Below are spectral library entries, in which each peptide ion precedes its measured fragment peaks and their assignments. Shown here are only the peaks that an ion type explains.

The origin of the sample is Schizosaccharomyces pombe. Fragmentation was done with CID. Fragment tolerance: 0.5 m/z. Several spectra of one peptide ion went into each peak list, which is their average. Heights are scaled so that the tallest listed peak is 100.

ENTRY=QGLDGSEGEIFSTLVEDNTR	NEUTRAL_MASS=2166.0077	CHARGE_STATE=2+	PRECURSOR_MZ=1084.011
[390.2, 12] y3
[396.1, 8] b4-18
[505.2, 23] y4
[634.3, 58] y5
[669.3, 7] b7-18
[733.4, 45] y6
[734.4, 11] y6 iso1
[846.4, 30] y7
[847.6, 7] y7 iso1
[856.3, 18] b9-17
[947.5, 28] y8
[948.5, 7] y8 iso1
[968.4, 8] b10-18
[969.4, 16] b10-17
[970.5, 9] b10-17 iso1
[986.4, 8] b10
[1034.6, 81] y9
[1035.7, 21] y9 iso1
[1115.4, 8] b11-18
[1116.4, 26] b11-17
[1164.6, 8] y10-17
[1181.6, 100] y10
[1182.6, 28] y10 iso1
[1203.7, 7] b12-17
[1294.6, 45] y11
[1295.7, 14] y11 iso1
[1417.6, 7] b14-17
[1480.6, 24] y13
[1481.7, 16] y13 iso1
[1644.8, 10] b16-18
[1662.8, 8] b16
$$$$
Assignment confidence: almost certain, 99%

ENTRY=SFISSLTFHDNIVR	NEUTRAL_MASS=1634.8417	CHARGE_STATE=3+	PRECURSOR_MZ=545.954
[207.1, 9] a2
[235.1, 7] b2
[348.1, 2] b3
[601.5, 8] y10^2+
[645.1, 39] y11^2+
[701.6, 100] y12^2+
$$$$
Assignment confidence: almost certain, 99%

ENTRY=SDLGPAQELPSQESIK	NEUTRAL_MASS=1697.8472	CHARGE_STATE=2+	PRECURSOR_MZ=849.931
[523.3, 4] b6-18
[579.8, 2] y10^2+
[604.4, 2] y5
[664.0, 30] y12^2+
[691.4, 4] y6
[692.3, 27] y13^2+
[749.0, 25] y14^2+
[780.3, 8] b8-18
[788.4, 100] y7
[789.4, 25] y7 iso1
[798.3, 12] b8
[799.2, 3] b8 iso1
[893.5, 16] b9-18
[901.4, 32] y8
[902.4, 8] y8 iso1
[911.3, 27] b9
[1012.4, 3] y9-18
[1030.5, 26] y9
[1031.4, 7] y9 iso1
[1141.6, 5] y10-17
[1158.5, 14] y10
[1159.4, 3] y10 iso1
[1534.6, 3] b15-18
[1552.7, 3] b15
[1553.8, 2] b15 iso1
$$$$
Assignment confidence: almost certain, 99%

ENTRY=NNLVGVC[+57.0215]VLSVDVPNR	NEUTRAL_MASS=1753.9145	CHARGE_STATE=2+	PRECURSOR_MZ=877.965
[342.3, 10] b3
[368.3, 6] y3-18
[386.3, 95] y3
[441.3, 11] b4
[485.3, 46] y4
[580.3, 12] b6-17
[597.5, 7] b6
[600.4, 80] y5
[601.4, 13] y5 iso1
[699.5, 23] y6
[740.2, 6] b7-17
[786.4, 58] y7
[787.6, 13] y7 iso1
[839.4, 13] b8-17
[899.6, 18] y8
[952.4, 27] b9-17
[953.4, 9] b9-17 iso1
[969.5, 18] b9
[970.6, 8] b9 iso1
[998.5, 9] y9
[1039.6, 10] b10-17
[1056.6, 14] b10
[1137.5, 30] b11-18
[1138.5, 17] b11-18 iso1
[1140.7, 6] y10-18
[1155.6, 29] b11
[1156.6, 15] b11 iso1
[1158.6, 58] y10
[1159.6, 16] y10 iso1
[1257.7, 10] y11
[1270.6, 27] b12
[1271.6, 12] b12 iso1
[1314.6, 56] y12
[1351.6, 49] b13-18
[1352.6, 30] b13-18 iso1
[1369.6, 100] b13
[1370.6, 32] b13 iso1
[1413.8, 16] y13
$$$$
Assignment confidence: almost certain, 99%

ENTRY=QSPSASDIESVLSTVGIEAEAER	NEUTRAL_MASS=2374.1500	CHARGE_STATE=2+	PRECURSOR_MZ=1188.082
[375.2, 4] y3
[504.1, 4] y4
[575.3, 14] y5
[655.3, 11] b7-18
[686.3, 7] y6-18
[704.3, 34] y6
[705.4, 9] y6 iso1
[769.2, 11] b8-17
[817.4, 10] y7
[874.4, 100] y8
[875.4, 22] y8 iso1
[897.5, 8] b9-18
[973.5, 25] y9
[974.6, 7] y9 iso1
[1074.5, 29] y10
[1075.6, 8] y10 iso1
[1080.7, 41] y21^2+
[1083.5, 7] b11-18
[1084.7, 6] b11-18 iso1
[1101.6, 9] b11
[1161.5, 58] y11
[1162.7, 16] y11 iso1
[1197.4, 7] b12-17
[1274.6, 50] y12
[1275.7, 20] y12 iso1
[1373.8, 9] y13
[1374.8, 6] y13 iso1
[1460.8, 20] y14
[1461.7, 9] y14 iso1
[1501.6, 13] b15
[1502.6, 7] b15 iso1
[1671.7, 8] b17
[1702.8, 20] y16
[1703.8, 10] y16 iso1
[1904.9, 5] y18
$$$$
Assignment confidence: almost certain, 99%